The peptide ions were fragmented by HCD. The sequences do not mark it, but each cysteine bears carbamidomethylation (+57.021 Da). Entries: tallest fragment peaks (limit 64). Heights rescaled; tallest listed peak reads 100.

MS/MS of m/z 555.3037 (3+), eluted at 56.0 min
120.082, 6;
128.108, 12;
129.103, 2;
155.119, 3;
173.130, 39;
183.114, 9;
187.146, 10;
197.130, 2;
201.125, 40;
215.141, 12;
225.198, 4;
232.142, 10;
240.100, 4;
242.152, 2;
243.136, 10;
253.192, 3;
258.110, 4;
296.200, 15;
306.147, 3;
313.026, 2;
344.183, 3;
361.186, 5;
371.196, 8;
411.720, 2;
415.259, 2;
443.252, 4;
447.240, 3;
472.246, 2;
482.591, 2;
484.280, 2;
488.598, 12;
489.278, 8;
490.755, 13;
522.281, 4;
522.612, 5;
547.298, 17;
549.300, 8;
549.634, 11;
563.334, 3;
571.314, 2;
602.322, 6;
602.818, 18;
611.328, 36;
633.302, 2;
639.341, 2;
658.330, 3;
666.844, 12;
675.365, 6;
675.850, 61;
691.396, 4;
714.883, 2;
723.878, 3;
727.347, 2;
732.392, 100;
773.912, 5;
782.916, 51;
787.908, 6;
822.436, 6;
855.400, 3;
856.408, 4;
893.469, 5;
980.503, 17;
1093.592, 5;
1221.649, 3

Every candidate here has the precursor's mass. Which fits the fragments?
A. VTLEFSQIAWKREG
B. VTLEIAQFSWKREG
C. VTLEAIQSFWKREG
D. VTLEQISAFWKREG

It's D: VTLEQISAFWKREG. For the b and y ions, the match counts are 10 for A, 10 for B, 12 for C and 19 for D.

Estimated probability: 99%
Matched peaks: 120.082 Imm-F; 173.130 a2; 183.114 b2-H2O; 187.146 int TL-CO; 197.130 int TL-H2O; 201.125 b2; 215.141 int TL; 240.100 int EQ-H2O; 242.152 int QI; 243.136 int LE; 258.110 int EQ; 296.200 b3-H2O; 306.147 int SAF; 344.183 int TLE; 361.186 y3; 371.196 int LEQ; 411.720 y6²⁺; 415.259 a4; 443.252 b4; 447.240 y7²⁺; 472.246 int TLEQ; 484.280 int LEQI; 488.598 y12³⁺; 489.278 y4; 490.755 y8²⁺; 522.281 y13³⁺; 522.612 y13³⁺ isotope; 547.298 y9²⁺; 549.300 precursor-H2O³⁺; 549.634 precursor-H2O³⁺ isotope; 571.314 b5; 602.322 y10-H2O²⁺; 602.818 y10-NH3²⁺; 611.328 y10²⁺; 666.844 y11-H2O²⁺; 675.365 y5; 675.850 y11²⁺; 723.878 y12-NH3²⁺; 732.392 y12²⁺; 773.912 y13-H2O²⁺; 782.916 y13²⁺; 822.436 y6; 893.469 y7; 980.503 y8; 1093.592 y9; 1221.649 y10